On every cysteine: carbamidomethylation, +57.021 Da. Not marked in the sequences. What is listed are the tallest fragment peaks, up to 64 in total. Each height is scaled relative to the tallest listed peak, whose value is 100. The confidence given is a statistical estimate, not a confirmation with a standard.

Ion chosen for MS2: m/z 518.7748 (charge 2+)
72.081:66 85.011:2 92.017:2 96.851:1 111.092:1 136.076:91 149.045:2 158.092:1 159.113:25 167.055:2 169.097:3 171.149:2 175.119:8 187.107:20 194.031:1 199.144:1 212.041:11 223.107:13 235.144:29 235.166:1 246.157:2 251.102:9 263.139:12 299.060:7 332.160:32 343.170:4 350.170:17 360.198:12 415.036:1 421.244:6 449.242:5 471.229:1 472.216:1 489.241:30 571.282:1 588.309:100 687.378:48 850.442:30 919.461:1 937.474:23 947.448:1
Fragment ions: imm. V at 72.081, imm. Y at 136.076, y1-NH3 at 158.092, a2 at 159.113, b2-H2O at 169.097, VV-CO internal at 171.149, y1 at 175.119, b2 at 187.107, VV internal at 199.144, SY-CO internal at 223.107, YV-CO internal at 235.144, y2 at 246.157, SY internal at 251.102, YV internal at 263.139, b3-H2O at 332.160, y3-NH3 at 343.170, b3 at 350.170, y3 at 360.198, a4 at 421.244, b4 at 449.242, y4-H2O at 471.229, y4-NH3 at 472.216, y4 at 489.241, y5-NH3 at 571.282, y5 at 588.309, y6 at 687.378, y7 at 850.442, y8-H2O at 919.461, y8 at 937.474
Proposed sequence: VSYVVENAR
Match probability: 99%
Modified residues: none | Calculated mass: 1035.5349 Da | Error: +0.1 ppm | Share of listed intensity explained: 95% | Bonds covered: 8 of 8 | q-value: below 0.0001 | Protein: DNA-directed RNA polymerase subunit alpha (rpoA, O52760)

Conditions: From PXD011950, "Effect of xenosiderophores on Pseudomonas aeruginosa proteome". Species of origin: Pseudomonas aeruginosa PAO1. Cells lysed by sonication; protein precipitated with ammonium acetate in methanol, reduced, alkylated and digested with trypsin; nanoLC-MS/MS on an EASY-nLC 1000 with a Q Exactive Plus, label-free shotgun proteomics. The sample: strain: PAO1; material: cell lysate; medium: iron-starvation medium. Digestion: trypsin.